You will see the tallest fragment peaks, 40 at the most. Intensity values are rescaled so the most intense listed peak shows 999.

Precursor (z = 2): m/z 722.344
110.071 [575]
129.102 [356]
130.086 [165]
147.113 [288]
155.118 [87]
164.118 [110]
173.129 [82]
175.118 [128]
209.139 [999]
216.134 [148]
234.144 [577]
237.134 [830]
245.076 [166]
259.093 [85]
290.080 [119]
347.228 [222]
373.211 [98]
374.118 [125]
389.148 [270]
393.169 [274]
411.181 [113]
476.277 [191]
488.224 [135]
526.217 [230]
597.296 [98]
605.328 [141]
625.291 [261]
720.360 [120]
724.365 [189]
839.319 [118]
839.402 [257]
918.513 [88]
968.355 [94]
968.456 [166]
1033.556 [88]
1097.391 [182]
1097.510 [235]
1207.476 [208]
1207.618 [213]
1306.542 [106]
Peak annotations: y1 = 147.113, y2 = 234.144, y3 = 347.228, y4 = 476.277, b3 = 411.181, y1-H2O = 129.102, y1-NH3 = 130.086, y2-H2O = 216.134, b3-H2O = 393.169, internal DEE = 374.118, imm. H = 110.071
Potential peptides:
#1 [Carbamyl]-HVMDVVDEELSK: almost certain
PTMs: carbamylation on the N-terminus | Chemical formula: C60H98N16O23S | Theoretical neutral mass: 1442.6711 Da | Neutral mass: 1442.673 Da | Residues the ladder does not order: H1-M3, D4-E8

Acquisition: Origin (species): Homo sapiens. The digestion used trypsin. Fragmentation was carried out by HCD.